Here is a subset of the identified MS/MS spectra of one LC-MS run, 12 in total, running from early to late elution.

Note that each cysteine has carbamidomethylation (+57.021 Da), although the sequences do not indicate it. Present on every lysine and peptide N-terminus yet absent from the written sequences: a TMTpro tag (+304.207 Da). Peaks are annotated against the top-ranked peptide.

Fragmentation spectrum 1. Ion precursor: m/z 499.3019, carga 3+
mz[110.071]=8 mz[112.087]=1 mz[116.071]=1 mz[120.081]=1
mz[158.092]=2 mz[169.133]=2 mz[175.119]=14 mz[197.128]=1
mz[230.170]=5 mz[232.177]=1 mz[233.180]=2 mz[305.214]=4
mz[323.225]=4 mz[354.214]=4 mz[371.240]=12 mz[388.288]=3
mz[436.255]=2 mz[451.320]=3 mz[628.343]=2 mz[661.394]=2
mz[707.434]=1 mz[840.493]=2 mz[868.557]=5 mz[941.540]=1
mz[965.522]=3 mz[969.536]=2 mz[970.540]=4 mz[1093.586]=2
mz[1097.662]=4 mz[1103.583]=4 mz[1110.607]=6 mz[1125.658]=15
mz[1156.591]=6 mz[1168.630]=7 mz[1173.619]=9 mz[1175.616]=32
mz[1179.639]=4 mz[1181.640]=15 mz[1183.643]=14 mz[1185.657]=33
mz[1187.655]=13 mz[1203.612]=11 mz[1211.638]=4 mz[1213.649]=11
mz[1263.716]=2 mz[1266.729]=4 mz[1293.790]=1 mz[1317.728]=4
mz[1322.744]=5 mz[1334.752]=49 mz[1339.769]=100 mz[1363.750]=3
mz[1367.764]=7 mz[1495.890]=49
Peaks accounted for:
- y1 +R, 175.119
- y3 +PV, 371.240
- y5 +QE, 628.343
- b1 +M, 436.255
- b2 +K, 868.557
- b4 +QE, 1125.658
- b6²⁺ +PV, 661.394
- y1-NH3, 158.092
- y3-NH3, 354.214
- a4, 1097.662
- p, 1495.890
- immonium R-NH3, 112.087
- whole tag, 305.214
Putative peptide: MKQEPVR (0.90)
Precursor error: +0.1 ppm
Intensity explained: 23%
Order not fixed by the main ion series: Q3-E4, P5-V6

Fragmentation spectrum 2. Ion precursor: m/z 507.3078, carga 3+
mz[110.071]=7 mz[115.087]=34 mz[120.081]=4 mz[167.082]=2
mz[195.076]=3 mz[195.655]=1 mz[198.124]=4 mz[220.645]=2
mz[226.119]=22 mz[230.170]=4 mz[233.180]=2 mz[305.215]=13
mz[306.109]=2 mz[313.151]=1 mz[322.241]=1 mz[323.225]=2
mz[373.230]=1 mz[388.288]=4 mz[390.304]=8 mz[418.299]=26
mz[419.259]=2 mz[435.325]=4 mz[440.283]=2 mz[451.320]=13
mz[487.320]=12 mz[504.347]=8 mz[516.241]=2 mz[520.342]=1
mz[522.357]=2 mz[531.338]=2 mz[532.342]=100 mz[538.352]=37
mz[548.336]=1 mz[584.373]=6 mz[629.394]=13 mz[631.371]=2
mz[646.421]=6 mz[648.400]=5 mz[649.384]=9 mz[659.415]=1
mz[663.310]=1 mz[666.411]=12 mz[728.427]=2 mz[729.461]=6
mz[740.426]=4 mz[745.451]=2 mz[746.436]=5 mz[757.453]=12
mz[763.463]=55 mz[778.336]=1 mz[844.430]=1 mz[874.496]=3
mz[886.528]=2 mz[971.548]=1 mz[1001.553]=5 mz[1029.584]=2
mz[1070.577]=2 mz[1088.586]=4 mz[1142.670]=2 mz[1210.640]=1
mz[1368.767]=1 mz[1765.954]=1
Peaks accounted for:
- y1 +K, 451.320
- y2 +S, 538.352
- y3 +Q, 666.411
- y4 +P, 763.463
- b1 +L, 418.299
- b2 +N, 532.342
- b3 +P, 629.394
- b4 +Q, 757.453
- y2-H2O, 520.342
- y3-H2O, 648.400
- y3-NH3, 649.384
- y4-H2O, 745.451
- y4-NH3, 746.436
- y4-H2O²⁺, 373.230
- y5-NH3, 874.496
- y6-NH3, 971.548
- b4-NH3, 740.426
- a1, 390.304
- a2, 504.347
- a4, 729.461
- int(PQ-CO), 198.124
- int(PQ), 226.119
- int(PQS), 313.151
- whole tag, 305.215
Putative peptide: LNPQPQSK (0.99)
Precursor error: +0.0 ppm
Intensity explained: 72%
Order not fixed by the main ion series: none

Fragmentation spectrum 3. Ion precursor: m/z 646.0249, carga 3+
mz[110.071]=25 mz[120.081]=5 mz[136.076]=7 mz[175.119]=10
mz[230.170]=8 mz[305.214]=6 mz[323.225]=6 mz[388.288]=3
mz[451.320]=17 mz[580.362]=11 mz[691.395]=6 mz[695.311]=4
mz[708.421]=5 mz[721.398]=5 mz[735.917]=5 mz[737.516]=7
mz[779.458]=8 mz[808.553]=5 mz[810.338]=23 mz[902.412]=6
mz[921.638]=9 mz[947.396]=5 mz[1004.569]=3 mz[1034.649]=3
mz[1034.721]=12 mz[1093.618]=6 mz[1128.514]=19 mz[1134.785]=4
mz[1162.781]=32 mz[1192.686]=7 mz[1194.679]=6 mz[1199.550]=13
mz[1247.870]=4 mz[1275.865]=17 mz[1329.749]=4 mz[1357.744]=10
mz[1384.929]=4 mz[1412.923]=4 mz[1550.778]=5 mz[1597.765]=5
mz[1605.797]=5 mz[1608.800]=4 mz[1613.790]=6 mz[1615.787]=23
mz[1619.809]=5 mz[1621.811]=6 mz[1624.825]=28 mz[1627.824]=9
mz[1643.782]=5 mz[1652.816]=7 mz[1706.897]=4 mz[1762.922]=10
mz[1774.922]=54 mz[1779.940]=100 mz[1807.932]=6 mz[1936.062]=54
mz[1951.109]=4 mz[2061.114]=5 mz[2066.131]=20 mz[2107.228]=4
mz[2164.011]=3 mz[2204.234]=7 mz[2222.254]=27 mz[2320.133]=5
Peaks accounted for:
- y1 +R, 175.119
- y6, 902.412
- y8 +PE, 1128.514
- y9 +A, 1199.550
- b1 +K, 737.516
- b2 +A, 808.553
- b4 +PE, 1034.649
- b5 +C, 1194.679
- b6 +Y, 1357.744
- b7²⁺ +L, 735.917
- a6, 1329.749
- p, 1936.062
- immonium Y, 136.076
- whole tag, 305.214
Putative peptide: KAPECYLYQR (0.90)
Precursor error: -0.2 ppm
Intensity explained: 21%
Order not fixed by the main ion series: P3-E4, Y8-Q9

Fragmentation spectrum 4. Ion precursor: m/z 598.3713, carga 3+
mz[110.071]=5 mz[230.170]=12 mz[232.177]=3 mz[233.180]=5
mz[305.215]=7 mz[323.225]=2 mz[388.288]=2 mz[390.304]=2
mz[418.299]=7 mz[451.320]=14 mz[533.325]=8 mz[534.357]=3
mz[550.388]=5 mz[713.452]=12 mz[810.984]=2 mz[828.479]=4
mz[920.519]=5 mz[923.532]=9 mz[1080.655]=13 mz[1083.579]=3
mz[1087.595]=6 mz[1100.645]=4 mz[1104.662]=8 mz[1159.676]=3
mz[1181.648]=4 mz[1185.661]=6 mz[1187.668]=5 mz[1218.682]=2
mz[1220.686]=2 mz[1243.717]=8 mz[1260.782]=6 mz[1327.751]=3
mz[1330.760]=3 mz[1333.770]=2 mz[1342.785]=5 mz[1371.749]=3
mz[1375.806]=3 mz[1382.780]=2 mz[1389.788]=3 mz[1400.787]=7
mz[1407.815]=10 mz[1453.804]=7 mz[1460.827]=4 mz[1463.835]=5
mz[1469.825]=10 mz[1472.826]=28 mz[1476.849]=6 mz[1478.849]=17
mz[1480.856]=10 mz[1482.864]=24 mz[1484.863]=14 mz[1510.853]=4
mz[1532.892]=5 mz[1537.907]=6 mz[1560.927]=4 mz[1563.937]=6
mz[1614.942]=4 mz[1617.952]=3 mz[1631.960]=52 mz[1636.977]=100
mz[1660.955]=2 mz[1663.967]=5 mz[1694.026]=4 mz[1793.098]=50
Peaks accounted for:
- y1 +K, 451.320
- y2 +V, 550.388
- y3 +Y, 713.452
- y4 +D, 828.479
- y5 +K, 1260.782
- y6 +D, 1375.806
- b1 +L, 418.299
- b2 +D, 533.325
- b4 +KD, 1080.655
- b5 +Y, 1243.717
- b6 +V, 1342.785
- a1, 390.304
- p, 1793.098
- whole tag, 305.215
Putative peptide: LDKDYVK (0.90)
Precursor error: +0.3 ppm
Intensity explained: 24%
Order not fixed by the main ion series: none

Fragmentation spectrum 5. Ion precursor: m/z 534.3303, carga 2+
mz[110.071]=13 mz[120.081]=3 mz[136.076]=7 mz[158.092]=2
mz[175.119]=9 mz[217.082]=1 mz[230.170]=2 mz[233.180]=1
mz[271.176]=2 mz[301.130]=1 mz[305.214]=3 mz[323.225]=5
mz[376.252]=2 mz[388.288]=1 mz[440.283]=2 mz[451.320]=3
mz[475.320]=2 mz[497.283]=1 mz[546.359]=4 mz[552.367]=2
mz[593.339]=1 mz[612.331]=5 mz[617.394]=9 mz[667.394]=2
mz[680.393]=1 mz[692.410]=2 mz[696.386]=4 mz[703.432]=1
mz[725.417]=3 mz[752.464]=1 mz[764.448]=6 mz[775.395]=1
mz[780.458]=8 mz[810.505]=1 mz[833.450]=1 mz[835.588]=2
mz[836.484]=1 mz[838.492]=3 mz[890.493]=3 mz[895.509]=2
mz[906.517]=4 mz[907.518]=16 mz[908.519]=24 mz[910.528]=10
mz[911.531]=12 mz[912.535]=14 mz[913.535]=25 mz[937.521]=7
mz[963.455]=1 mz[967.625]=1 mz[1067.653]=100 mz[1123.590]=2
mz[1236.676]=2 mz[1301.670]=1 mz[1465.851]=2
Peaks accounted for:
- y1 +R, 175.119
- y5, 593.339
- y6 +V, 692.410
- b1 +A, 376.252
- b2 +V, 475.320
- b3 +A, 546.359
- b4 +A, 617.394
- b5 +Y, 780.458
- y1-NH3, 158.092
- y2-NH3, 271.176
- a5, 752.464
- p, 1067.653
- immonium Y, 136.076
- whole tag, 305.214
Putative peptide: AVAAYLR (0.90)
Precursor error: +0.1 ppm
Intensity explained: 44%
Order not fixed by the main ion series: none

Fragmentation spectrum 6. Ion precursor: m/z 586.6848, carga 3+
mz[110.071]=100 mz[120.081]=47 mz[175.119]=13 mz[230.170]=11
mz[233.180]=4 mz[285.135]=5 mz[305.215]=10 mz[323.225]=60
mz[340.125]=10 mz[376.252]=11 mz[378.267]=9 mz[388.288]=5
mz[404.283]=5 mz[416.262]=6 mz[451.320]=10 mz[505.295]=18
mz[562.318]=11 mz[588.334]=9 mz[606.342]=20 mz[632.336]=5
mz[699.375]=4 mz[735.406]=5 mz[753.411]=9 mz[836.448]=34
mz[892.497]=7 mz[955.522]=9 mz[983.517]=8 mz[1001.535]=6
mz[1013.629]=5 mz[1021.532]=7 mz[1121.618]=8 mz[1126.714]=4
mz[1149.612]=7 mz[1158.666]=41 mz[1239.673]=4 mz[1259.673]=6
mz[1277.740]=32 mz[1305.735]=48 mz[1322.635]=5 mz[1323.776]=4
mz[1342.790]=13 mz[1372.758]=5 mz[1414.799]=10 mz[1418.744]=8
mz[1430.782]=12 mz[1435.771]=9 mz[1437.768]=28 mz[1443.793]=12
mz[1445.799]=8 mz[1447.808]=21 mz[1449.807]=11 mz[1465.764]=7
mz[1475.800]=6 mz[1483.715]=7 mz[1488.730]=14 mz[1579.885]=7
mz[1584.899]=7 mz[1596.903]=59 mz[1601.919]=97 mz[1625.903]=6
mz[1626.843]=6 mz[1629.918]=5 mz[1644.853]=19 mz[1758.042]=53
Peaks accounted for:
- y1 +R, 175.119
- y3 +LQ, 416.262
- y5 +SE, 632.336
- y7 +FL, 892.497
- y8 +E, 1021.532
- b3 +KEF, 1013.629
- b4 +L, 1126.714
- b6 +SE, 1342.790
- p, 1758.042
- immonium F, 120.081
- whole tag, 305.215
Putative peptide: KEFLSELQR (0.90)
Precursor error: -0.4 ppm
Intensity explained: 16%
Order not fixed by the main ion series: S5-E6, L7-Q8

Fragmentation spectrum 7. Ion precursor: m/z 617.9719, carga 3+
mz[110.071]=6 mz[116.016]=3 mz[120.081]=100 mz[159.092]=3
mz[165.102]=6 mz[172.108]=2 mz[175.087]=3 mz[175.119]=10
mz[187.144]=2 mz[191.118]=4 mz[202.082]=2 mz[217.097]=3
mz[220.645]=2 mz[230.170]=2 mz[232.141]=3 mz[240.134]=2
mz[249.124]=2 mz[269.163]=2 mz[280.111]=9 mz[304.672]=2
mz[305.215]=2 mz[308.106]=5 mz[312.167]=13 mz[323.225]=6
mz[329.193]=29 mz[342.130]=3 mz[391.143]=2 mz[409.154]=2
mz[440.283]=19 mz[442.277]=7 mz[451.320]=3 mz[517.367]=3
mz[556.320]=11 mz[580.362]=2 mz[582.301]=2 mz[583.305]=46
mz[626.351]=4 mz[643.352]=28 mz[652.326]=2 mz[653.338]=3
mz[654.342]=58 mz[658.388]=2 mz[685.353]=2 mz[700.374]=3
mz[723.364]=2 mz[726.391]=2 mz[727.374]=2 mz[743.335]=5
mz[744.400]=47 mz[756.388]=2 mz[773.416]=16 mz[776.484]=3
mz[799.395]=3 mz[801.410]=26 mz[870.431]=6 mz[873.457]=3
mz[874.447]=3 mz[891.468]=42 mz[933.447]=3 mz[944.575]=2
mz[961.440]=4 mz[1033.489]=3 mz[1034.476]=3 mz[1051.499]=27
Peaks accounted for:
- y1 +R, 175.119
- y2 +G, 232.141
- y3 +P, 329.193
- y3²⁺, 165.102
- y4 +L, 442.277
- y5 +N, 556.320
- y6 +S, 643.352
- y7 +T, 744.400
- y8 +F, 891.468
- y9 +C, 1051.499
- b2 +YD, 583.305
- b3 +A, 654.342
- b4 +F, 801.410
- b5 +C, 961.440
- y3-NH3, 312.167
- y7-H2O, 726.391
- y7-NH3, 727.374
- y8-H2O, 873.457
- y8-NH3, 874.447
- y9-H2O, 1033.489
- y9-NH3, 1034.476
- a1, 440.283
- a3, 626.351
- a4, 773.416
- a5, 933.447
- int(SN), 202.082
- int(FT), 249.124
- int(FC-CO), 280.111
- int(FC), 308.106
- int(CFT-H2O), 391.143
- int(CFT), 409.154
- immonium F, 120.081
- whole tag, 305.215
Putative peptide: YDAFCFTSNLPGR (0.99)
Precursor error: -0.4 ppm
Intensity explained: 86%
Order not fixed by the main ion series: Y1-D2

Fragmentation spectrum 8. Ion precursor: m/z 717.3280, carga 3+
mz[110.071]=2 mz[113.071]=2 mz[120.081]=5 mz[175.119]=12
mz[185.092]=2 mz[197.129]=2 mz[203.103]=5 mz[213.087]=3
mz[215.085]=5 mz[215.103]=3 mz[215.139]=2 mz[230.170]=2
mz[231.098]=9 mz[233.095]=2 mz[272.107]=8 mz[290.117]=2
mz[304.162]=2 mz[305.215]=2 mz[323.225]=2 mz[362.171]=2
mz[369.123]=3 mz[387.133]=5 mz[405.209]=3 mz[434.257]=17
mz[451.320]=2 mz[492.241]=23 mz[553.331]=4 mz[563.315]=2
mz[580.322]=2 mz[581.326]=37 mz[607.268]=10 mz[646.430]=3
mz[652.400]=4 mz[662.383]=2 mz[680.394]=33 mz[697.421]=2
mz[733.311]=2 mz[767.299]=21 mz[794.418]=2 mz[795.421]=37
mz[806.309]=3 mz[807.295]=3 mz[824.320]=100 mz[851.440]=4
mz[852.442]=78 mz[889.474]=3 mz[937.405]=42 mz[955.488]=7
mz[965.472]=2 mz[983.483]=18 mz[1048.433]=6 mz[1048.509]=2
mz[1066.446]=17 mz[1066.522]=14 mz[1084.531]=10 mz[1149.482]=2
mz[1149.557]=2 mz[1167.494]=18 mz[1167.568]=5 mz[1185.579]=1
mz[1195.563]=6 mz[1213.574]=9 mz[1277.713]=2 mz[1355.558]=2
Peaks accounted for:
- y1 +R, 175.119
- y2 +E, 304.162
- y3 +T, 405.209
- y4 +S, 492.241
- y5 +D, 607.268
- y6 +C, 767.299
- y7 +G, 824.320
- y8 +L, 937.405
- y9 +E, 1066.446
- y10 +T, 1167.494
- y12 +GM, 1355.558
- b1 +E, 434.257
- b2 +F, 581.326
- b3 +V, 680.394
- b4 +D, 795.421
- b5 +G, 852.442
- b6 +M, 983.483
- b7 +T, 1084.531
- b8 +E, 1213.574
- y7-H2O, 806.309
- y7-NH3, 807.295
- y9-H2O, 1048.433
- y10-H2O, 1149.482
- b2-H2O, 563.315
- b3-H2O, 662.383
- b6-H2O, 965.472
- b7-H2O, 1066.522
- b8-H2O, 1195.563
- a2, 553.331
- a3, 652.400
- a6, 955.488
- a8, 1185.579
- int(TE-CO), 203.103
- int(TE-H2O), 213.087
- int(MT-H2O), 215.085
- int(VD), 215.103
- int(TE), 231.098
- int(MT), 233.095
- int(GMT-H2O), 272.107
- int(GMT), 290.117
- int(FVD), 362.171
- immonium F, 120.081
- whole tag, 305.215
Putative peptide: EFVDGMTELGCDSTER (0.99)
Precursor error: -0.3 ppm
Intensity explained: 92%
Order not fixed by the main ion series: none

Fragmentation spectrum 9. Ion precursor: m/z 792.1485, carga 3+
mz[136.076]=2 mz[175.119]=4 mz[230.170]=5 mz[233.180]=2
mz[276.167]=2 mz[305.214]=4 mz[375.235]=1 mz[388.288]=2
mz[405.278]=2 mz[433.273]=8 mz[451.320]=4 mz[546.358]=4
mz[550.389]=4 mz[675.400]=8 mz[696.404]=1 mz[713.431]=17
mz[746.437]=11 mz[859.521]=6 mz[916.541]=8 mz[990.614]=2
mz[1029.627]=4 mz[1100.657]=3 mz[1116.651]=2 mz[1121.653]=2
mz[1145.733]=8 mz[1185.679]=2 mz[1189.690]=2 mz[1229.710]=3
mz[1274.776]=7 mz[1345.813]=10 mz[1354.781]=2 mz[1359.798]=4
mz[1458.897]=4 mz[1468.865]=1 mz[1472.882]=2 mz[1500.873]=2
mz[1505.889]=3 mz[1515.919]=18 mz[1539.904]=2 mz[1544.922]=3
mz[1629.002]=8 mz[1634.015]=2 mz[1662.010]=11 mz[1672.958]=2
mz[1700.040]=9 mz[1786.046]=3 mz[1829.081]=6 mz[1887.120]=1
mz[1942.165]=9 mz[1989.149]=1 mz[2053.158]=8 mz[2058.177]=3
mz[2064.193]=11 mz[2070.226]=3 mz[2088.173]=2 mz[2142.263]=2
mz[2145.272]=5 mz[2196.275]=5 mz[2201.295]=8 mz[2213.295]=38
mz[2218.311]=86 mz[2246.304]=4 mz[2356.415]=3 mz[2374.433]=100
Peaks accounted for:
- y1 +R, 175.119
- y2 +T, 276.167
- y3 +V, 375.235
- y6 +PQL, 713.431
- y7 +K, 1145.733
- y8 +E, 1274.776
- y9 +A, 1345.813
- y10 +L, 1458.897
- y11 +G, 1515.919
- y12 +L, 1629.002
- y13 +A, 1700.040
- y14 +E, 1829.081
- y15 +L, 1942.165
- b1 +Q, 433.273
- b2 +L, 546.358
- b3 +E, 675.400
- b4 +A, 746.437
- b5 +L, 859.521
- b6 +G, 916.541
- b7 +L, 1029.627
- b8 +A, 1100.657
- b9 +E, 1229.710
- b10 +K, 1662.010
- b12 +PQ, 1887.120
- y6-NH3, 696.404
- a1, 405.278
- a10, 1634.015
- p, 2374.433
- whole tag, 305.214
Putative peptide: QLEALGLAEKPQLVTR (0.99)
Precursor error: -0.2 ppm
Intensity explained: 55%
Order not fixed by the main ion series: P11-Q12

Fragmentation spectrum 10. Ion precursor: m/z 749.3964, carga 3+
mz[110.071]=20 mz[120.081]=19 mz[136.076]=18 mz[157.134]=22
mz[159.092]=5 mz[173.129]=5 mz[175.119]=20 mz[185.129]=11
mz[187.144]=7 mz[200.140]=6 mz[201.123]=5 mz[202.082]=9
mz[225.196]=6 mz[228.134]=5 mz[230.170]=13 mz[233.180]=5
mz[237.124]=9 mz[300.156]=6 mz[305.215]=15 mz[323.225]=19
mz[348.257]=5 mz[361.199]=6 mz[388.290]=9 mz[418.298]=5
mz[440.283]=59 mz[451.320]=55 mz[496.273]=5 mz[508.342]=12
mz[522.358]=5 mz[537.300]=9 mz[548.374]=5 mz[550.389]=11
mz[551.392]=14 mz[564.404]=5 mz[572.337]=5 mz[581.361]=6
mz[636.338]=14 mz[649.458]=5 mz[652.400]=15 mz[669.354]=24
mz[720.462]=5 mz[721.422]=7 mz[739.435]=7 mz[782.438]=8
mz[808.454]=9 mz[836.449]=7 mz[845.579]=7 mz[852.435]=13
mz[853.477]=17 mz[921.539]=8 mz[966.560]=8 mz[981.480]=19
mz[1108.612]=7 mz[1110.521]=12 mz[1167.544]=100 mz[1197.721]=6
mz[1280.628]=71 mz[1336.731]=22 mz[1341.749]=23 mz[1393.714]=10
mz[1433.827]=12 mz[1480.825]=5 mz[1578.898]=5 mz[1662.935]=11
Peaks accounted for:
- y1 +R, 175.119
- y2 +W, 361.199
- y6, 852.435
- y7 +E, 981.480
- y8 +E, 1110.521
- y9 +G, 1167.544
- y10 +L, 1280.628
- y11 +I, 1393.714
- b3 +ALY, 652.400
- b4 +S, 739.435
- b5 +N, 853.477
- b6 +I, 966.560
- b4-H2O, 721.422
- b5-NH3, 836.449
- a1, 348.257
- int(LGE), 300.156
- immonium Y, 136.076
- immonium W, 159.092
- whole tag, 305.215
Putative peptide: ALYSNILGEENTYLWR (0.98)
Precursor error: -1.3 ppm
Intensity explained: 40%
Order not fixed by the main ion series: A1-Y3, N11-L14

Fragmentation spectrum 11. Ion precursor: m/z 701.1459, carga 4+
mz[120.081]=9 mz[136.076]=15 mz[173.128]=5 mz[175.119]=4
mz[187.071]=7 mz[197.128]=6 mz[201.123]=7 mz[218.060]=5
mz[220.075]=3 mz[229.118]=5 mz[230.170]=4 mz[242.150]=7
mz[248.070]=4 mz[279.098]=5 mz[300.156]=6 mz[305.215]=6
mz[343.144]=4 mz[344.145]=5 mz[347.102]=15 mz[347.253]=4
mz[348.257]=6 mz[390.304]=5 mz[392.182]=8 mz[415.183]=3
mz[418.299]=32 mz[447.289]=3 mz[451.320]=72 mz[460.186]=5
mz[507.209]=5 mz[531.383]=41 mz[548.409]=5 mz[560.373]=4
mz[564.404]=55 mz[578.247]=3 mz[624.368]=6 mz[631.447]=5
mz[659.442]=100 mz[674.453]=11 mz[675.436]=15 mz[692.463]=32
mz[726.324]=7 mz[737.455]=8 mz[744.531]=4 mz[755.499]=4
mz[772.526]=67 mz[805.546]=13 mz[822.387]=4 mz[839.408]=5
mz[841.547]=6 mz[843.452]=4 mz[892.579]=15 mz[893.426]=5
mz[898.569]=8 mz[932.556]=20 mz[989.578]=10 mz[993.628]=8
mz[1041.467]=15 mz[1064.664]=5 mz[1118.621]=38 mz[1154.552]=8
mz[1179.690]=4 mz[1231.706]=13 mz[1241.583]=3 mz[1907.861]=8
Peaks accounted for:
- y1 +K, 451.320
- y2 +L, 564.404
- y3 +Q, 692.463
- y4 +L, 805.546
- y5 +S, 892.579
- y6 +T, 993.628
- y7 +A, 1064.664
- y8 +D, 1179.690
- b1 +I, 418.299
- b2 +L, 531.383
- b3 +Q, 659.442
- b4 +L, 772.526
- b5 +C, 932.556
- b6 +G, 989.578
- b7 +E, 1118.621
- b8 +L, 1231.706
- y3-H2O, 674.453
- y3-NH3, 675.436
- b4-NH3, 755.499
- a1, 390.304
- a3, 631.447
- a4, 744.531
- int(SL-CO), 173.128
- int(GE), 187.071
- int(SL), 201.123
- int(CG), 218.060
- int(DL), 229.118
- int(LQ), 242.150
- int(YD), 279.098
- int(GEL), 300.156
- int(DLD), 344.145
- int(CGE), 347.102
- int(LYD), 392.182
- int(DLDA), 415.183
- int(LCGE), 460.186
- int(YDLD), 507.209
- immonium Y, 136.076
- whole tag, 305.215
Putative peptide: ILQLCGELYDLDATSLQLK (0.99)
Precursor error: +0.1 ppm
Intensity explained: 82%
Order not fixed by the main ion series: Y9-L11

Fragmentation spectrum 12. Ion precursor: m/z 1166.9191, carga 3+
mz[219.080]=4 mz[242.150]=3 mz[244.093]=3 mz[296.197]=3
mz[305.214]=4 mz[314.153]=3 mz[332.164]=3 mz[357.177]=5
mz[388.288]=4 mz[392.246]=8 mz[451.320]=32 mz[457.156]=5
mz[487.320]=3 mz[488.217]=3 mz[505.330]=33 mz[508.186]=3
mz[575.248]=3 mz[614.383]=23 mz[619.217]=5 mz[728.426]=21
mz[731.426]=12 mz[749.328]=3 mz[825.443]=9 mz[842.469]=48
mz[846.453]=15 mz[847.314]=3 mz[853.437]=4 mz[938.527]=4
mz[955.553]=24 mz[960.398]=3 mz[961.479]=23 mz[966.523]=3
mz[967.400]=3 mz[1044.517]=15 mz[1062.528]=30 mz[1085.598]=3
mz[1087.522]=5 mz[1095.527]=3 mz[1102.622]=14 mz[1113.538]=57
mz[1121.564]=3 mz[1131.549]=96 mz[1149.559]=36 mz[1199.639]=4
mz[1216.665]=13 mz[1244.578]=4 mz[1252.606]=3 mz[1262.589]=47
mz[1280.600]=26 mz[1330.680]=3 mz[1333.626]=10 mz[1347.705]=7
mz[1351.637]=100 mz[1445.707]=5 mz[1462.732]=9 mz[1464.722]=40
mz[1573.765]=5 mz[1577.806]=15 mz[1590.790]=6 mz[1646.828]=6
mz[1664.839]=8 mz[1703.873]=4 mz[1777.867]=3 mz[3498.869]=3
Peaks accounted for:
- y1 +K, 451.320
- y2 +Y, 614.383
- y3 +N, 728.426
- y4 +N, 842.469
- y5 +I, 955.553
- y6 +F, 1102.622
- y7 +N, 1216.665
- y8 +M, 1347.705
- y9 +D, 1462.732
- y10 +Q, 1590.790
- y11 +L, 1703.873
- b1 +S, 392.246
- b2 +L, 505.330
- b4 +PE, 731.426
- b5 +D, 846.453
- b6 +D, 961.479
- b7 +T, 1062.528
- b8 +S, 1149.559
- b9 +M, 1280.600
- b10 +A, 1351.637
- b11 +I, 1464.722
- b12 +L, 1577.806
- b13 +S, 1664.839
- y4-NH3, 825.443
- y5-NH3, 938.527
- y6-NH3, 1085.598
- y7-NH3, 1199.639
- y8-NH3, 1330.680
- y9-NH3, 1445.707
- y10-NH3, 1573.765
- b2-H2O, 487.320
- b7-H2O, 1044.517
- b8-H2O, 1131.549
- b9-H2O, 1262.589
- b10-H2O, 1333.626
- b13-H2O, 1646.828
- b14-H2O, 1777.867
- a8, 1121.564
- a9, 1252.606
- int(SM), 219.080
- int(LQ), 242.150
- int(QD), 244.093
- int(LSM-H2O), 314.153
- int(LSM), 332.164
- int(LQD), 357.177
- int(PEDD), 457.156
- int(MLQD), 488.217
- int(DMNF), 508.186
- whole tag, 305.214
Putative peptide: SLPEDDTSMAILSMLQDMNFINNYK (0.99)
Precursor error: -0.7 ppm
Intensity explained: 88%
Order not fixed by the main ion series: P3-E4

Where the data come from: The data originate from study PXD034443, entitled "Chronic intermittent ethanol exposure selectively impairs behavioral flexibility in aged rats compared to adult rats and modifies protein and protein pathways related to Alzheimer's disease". The material is from Rattus norvegicus. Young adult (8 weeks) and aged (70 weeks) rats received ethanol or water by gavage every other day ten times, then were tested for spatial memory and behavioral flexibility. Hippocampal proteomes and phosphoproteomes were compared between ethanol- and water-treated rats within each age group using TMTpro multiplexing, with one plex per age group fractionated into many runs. Sample conditions: material: hippocampus; time: young adult (8 weeks old at start); tmt mix: ethanol gavage and water gavage rats; fraction: 10. The peptides come from proteins digested with trypsin. Mass spectrometer: Q Exactive HF.